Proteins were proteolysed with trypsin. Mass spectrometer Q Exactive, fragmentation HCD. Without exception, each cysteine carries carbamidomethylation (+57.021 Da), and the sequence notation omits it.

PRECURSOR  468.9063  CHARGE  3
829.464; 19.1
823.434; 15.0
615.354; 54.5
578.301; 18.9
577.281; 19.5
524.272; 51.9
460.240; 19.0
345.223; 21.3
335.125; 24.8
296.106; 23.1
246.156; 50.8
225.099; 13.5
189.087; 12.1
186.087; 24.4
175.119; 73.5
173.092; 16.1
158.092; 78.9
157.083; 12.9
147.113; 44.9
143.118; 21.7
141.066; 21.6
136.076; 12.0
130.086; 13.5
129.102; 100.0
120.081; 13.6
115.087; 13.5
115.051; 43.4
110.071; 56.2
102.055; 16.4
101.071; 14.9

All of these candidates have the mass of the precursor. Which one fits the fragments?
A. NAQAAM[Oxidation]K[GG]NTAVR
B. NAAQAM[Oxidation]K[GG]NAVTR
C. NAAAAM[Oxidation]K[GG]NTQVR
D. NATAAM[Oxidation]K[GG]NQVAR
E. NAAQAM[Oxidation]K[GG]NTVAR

Best fit: D
Tally of matched b and y ions: 3 for A, 2 for B, 2 for C, 6 for D and 4 for E.

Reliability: very strong, 99%
Assignments: 158.092 (a2) | 175.119 (y1) | 524.272 (y8 2+) | 246.156 (y2) | 186.087 (b2) | 345.223 (y3) | 829.464 (y6) | 101.071 (immonium Q)